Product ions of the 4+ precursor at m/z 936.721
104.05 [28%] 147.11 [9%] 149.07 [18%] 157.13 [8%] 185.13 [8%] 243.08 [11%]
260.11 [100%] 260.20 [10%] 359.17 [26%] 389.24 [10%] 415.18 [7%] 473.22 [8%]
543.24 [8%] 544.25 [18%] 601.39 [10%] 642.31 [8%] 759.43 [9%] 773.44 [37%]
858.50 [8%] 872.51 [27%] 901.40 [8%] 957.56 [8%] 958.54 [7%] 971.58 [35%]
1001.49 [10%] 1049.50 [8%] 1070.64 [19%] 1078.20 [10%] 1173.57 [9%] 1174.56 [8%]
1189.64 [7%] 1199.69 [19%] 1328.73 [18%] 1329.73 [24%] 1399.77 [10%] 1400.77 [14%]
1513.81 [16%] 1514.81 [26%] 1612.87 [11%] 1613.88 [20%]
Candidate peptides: {"LADDVDLEQVANETHGHVGADLAALCSEAALQAIRK": "60%"}
Precursor neutral mass: 3742.855 Da
Identified fragments:
147.11  y1
157.13  a2
185.13  b2
415.18  b4
1189.64  y11
Apparently also in the isolation window: MQINAEEVVVGDLVEVK (2+, m/z 936.49): b2 260.11, y7 759.43, y8 858.50, y9 957.56, y15 1612.87

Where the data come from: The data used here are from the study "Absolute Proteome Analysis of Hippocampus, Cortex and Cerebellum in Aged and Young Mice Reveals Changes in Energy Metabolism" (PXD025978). The biological source of the sample is Mus musculus. Recorded for this sample: strain: C57BL/10J; extract: SDS lysate, MED FASP LysC and trypsin digest. Cleavage enzyme: trypsin. MS2 spectra: HCD, acquired on Q Exactive HF.